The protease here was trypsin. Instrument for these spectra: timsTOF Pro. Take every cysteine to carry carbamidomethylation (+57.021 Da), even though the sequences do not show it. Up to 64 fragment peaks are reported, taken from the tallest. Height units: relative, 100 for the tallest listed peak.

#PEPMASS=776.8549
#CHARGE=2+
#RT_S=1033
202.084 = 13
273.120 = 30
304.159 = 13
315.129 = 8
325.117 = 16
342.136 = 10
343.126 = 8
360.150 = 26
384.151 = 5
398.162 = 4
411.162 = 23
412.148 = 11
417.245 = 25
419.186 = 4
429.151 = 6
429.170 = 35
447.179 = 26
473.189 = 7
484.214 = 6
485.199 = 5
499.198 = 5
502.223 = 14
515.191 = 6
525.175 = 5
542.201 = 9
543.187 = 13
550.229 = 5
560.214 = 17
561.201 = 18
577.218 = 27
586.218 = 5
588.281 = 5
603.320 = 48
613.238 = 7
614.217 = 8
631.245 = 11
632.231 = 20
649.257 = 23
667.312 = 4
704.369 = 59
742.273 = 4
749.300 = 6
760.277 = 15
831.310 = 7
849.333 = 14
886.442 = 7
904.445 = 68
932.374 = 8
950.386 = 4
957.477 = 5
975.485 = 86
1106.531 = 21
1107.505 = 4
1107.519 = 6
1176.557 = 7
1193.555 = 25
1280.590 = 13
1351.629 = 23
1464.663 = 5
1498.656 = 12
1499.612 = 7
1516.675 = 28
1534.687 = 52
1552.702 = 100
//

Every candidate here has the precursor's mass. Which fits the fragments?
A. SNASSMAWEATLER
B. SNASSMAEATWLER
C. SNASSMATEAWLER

Answer: B, SNASSMAEATWLER. Matched b and y ions per candidate: 13 for A, 17 for B and 15 for C.

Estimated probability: 99%
Peak labels: {"304.16": "y2", "417.25": "y3", "603.32": "y4", "704.37": "y5", "904.45": "y7", "975.49": "y8", "1106.53": "y9", "1193.56": "y10", "1280.59": "y11", "1351.63": "y12", "202.08": "b2", "273.12": "b3", "360.15": "b4", "447.18": "b5", "649.26": "b7", "849.33": "b9", "950.39": "b10", "886.44": "y7-H2O", "957.48": "y8-H2O", "588.28": "y10-H2O²⁺", "667.31": "y12-H2O²⁺", "342.14": "b4-H2O", "343.13": "b4-NH3", "429.17": "b5-H2O", "560.21": "b6-H2O", "561.20": "b6-NH3", "631.25": "b7-H2O", "632.23": "b7-NH3", "932.37": "b10-H2O", "419.19": "a5", "1552.70": "p"}